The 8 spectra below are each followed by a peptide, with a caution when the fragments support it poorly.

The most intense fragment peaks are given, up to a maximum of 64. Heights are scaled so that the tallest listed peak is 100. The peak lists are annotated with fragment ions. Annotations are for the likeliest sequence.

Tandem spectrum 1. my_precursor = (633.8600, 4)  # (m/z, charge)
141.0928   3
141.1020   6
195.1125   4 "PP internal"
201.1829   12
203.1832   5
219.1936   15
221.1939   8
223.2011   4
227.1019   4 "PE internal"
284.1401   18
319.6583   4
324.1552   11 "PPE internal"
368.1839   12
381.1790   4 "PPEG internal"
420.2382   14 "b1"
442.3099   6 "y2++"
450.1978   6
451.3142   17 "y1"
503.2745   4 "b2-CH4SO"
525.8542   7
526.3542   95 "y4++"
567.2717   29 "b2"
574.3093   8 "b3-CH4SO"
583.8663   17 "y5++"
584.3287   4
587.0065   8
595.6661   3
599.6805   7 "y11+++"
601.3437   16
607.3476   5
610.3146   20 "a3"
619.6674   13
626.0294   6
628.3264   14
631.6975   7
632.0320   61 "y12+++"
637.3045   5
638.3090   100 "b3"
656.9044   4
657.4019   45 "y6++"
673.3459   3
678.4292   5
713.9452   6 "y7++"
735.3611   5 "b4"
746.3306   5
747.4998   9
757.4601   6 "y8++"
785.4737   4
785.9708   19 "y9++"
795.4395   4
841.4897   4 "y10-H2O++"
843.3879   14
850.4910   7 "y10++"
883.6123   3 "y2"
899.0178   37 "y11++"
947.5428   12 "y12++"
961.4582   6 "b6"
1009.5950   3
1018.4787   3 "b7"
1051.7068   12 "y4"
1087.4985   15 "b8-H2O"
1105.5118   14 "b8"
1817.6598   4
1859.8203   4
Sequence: [+304.2054]-DM[+15.9949]APPEGSIFDPAK[+304.2054]K[+304.2054] at M+1 (good)
Share of listed intensity explained: 71%
Observed mass: 2531.411 Da (M+1 peak)

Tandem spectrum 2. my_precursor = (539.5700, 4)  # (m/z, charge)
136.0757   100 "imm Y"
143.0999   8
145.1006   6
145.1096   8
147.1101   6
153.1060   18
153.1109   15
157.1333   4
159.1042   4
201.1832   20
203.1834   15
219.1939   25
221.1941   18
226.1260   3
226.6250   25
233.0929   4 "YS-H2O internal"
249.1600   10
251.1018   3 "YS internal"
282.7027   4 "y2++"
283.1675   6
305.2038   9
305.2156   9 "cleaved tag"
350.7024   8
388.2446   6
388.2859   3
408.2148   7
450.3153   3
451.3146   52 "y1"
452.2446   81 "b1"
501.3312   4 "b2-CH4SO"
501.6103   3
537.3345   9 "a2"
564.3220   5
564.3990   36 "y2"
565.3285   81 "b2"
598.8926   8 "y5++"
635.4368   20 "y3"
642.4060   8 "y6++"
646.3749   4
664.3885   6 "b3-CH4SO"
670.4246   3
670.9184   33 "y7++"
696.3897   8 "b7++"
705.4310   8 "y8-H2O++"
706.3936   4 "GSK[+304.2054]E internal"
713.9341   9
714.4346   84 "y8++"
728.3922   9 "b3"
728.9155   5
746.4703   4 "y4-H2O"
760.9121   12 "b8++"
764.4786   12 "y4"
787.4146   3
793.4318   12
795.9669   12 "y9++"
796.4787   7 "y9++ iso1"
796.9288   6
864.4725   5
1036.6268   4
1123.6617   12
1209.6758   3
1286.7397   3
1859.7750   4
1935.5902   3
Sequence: [+304.2054]-M[+15.9949]LYSGSK[+304.2054]EALK[+304.2054] (firm)
Share of listed intensity explained: 66%
Observed mass: 2154.251 Da

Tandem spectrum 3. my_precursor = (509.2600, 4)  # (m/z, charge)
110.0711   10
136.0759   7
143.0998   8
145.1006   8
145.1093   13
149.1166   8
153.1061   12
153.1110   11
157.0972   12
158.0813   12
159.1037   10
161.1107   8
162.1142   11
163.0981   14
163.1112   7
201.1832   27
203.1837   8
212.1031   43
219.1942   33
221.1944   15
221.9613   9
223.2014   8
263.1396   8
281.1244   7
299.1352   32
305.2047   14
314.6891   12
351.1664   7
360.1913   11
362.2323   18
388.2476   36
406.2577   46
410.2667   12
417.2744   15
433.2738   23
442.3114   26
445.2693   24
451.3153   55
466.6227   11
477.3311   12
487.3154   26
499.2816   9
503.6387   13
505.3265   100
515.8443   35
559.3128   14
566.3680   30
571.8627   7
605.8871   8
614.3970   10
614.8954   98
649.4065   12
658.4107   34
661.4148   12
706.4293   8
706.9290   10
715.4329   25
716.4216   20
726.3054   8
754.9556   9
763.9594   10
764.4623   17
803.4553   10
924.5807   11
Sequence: unidentified
Observed mass: 2033.011 Da

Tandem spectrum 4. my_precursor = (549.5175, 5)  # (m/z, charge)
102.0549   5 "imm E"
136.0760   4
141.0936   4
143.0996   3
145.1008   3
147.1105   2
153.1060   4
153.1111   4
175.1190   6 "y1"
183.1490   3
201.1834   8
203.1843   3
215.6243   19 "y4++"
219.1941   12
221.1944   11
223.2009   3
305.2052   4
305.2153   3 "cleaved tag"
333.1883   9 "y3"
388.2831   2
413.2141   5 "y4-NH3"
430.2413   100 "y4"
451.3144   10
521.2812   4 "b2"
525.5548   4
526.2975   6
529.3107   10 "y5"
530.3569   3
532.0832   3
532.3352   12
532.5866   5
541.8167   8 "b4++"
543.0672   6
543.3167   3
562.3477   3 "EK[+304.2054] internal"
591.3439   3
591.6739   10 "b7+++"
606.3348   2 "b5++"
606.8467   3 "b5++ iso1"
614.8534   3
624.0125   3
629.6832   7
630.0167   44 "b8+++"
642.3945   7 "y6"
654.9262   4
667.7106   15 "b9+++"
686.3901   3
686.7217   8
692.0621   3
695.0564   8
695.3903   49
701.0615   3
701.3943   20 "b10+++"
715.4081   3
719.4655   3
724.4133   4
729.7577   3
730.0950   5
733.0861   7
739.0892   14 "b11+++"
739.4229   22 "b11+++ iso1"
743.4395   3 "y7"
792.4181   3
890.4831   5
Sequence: [+304.2054]-SEEK[+304.2054]EK[+304.2054]EDLTLVPSAR (firm)
Share of listed intensity explained: 56%
Observed mass: 2742.551 Da

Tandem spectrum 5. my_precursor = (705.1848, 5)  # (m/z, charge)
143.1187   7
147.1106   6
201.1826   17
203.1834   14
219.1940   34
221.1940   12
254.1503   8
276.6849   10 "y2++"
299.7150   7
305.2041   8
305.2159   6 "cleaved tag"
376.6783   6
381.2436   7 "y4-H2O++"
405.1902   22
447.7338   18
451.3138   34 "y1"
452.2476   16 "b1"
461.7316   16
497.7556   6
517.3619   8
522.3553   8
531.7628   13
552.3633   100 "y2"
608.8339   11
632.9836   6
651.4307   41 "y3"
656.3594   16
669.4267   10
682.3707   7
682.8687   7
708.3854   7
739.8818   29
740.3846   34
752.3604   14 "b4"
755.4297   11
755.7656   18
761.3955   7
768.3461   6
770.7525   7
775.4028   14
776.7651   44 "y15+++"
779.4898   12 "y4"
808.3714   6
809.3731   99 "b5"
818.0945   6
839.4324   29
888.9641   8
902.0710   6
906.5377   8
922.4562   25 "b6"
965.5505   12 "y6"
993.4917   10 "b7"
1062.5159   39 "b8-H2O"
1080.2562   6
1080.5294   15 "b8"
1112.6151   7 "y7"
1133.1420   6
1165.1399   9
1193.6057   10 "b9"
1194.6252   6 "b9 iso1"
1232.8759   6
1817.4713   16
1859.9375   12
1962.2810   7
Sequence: [+304.2054]-M[+15.9949]GNEGIASLPPK[+304.2054]TVM[+15.9949]QNFDAQVTK[+304.2054] at M+1 (fair); or [+304.2054]-M[+15.9949]GNEGIASLPP[+15.9949]K[+304.2054]TVMQNFDAQVTK[+304.2054] at M+1 (speculative); or [+304.2054]-M[+15.9949]GNEGIASLP[+15.9949]PK[+304.2054]TVMQNFDAQVTK[+304.2054] at M+1 (speculative)
The peaks do not settle the modification site.
Observed mass: 3520.888 Da (M+1 peak)

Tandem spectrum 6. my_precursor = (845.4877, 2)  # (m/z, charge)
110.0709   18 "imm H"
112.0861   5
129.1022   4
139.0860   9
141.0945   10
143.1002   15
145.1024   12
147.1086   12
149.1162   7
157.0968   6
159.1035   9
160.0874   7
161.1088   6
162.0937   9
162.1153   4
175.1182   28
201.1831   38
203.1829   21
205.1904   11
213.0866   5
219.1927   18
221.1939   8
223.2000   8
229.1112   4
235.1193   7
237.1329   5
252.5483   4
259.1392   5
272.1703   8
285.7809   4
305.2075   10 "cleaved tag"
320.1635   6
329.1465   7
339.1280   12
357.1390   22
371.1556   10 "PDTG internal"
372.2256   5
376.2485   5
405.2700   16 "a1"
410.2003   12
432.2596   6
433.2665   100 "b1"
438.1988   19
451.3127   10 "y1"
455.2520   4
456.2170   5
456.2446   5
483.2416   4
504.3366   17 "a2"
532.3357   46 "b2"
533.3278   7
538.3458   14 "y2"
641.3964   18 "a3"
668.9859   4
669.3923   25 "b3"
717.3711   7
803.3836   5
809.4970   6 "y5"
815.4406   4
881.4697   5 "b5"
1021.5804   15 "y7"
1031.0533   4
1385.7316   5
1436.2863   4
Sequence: [+304.2054]-QVHPDTGISK[+304.2054] (firm)
Share of listed intensity explained: 41%
Observed mass: 1688.961 Da

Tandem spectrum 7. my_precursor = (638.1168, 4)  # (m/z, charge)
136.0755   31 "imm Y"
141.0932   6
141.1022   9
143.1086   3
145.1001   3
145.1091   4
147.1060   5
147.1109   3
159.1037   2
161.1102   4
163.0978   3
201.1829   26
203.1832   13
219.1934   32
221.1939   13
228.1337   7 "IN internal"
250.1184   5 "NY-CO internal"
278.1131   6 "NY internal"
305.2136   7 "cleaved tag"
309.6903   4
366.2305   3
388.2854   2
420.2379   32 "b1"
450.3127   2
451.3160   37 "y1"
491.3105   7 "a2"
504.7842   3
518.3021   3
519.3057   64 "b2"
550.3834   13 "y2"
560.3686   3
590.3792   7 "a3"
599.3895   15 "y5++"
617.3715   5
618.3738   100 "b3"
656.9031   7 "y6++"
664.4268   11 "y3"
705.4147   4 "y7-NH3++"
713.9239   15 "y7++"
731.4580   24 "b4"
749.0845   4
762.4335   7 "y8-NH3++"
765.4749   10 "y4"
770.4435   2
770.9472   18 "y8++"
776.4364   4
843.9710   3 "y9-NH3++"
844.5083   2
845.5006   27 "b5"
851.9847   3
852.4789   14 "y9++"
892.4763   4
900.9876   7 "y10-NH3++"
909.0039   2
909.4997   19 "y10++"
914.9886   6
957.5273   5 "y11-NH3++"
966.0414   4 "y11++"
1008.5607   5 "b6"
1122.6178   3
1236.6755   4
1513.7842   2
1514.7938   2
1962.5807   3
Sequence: [+304.2054]-DVVINYNNDK[+304.2054]TNVK[+304.2054] at M+1 (firm)
Share of listed intensity explained: 72%
Observed mass: 2548.438 Da (M+1 peak)

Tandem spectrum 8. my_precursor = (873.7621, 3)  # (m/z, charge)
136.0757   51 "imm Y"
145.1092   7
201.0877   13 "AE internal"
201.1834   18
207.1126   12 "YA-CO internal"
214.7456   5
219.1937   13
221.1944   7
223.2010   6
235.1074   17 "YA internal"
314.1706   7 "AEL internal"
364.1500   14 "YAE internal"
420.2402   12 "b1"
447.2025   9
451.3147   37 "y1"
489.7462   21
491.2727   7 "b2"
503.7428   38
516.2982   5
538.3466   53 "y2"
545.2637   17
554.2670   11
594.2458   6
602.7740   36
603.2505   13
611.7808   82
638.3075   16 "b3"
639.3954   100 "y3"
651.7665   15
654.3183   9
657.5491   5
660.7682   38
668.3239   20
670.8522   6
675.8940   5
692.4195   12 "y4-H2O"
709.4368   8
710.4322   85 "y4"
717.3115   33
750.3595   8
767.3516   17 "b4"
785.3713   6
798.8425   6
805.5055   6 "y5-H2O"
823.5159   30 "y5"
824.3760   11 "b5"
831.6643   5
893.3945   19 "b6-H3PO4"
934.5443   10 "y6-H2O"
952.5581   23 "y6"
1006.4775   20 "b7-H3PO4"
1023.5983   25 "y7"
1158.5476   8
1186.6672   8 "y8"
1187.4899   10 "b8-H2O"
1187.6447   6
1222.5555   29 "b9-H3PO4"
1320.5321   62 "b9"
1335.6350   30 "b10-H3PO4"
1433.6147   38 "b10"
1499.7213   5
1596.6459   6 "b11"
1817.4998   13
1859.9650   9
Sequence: [+304.2054]-DAM[+15.9949]EGS[+79.9663]LTDLYAELATSK[+304.2054] (firm)
Share of listed intensity explained: 61%
Observed mass: 2618.264 Da

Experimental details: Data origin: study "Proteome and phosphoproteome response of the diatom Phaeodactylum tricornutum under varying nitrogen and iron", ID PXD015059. Sample: Phaeodactylum tricornutum. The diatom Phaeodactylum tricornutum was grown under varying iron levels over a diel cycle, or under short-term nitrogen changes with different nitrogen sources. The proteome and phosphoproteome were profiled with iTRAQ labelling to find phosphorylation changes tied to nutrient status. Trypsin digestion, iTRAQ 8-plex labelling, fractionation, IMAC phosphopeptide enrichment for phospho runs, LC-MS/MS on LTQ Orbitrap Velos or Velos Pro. Measurements were performed with LTQ Orbitrap Velos as the instrument.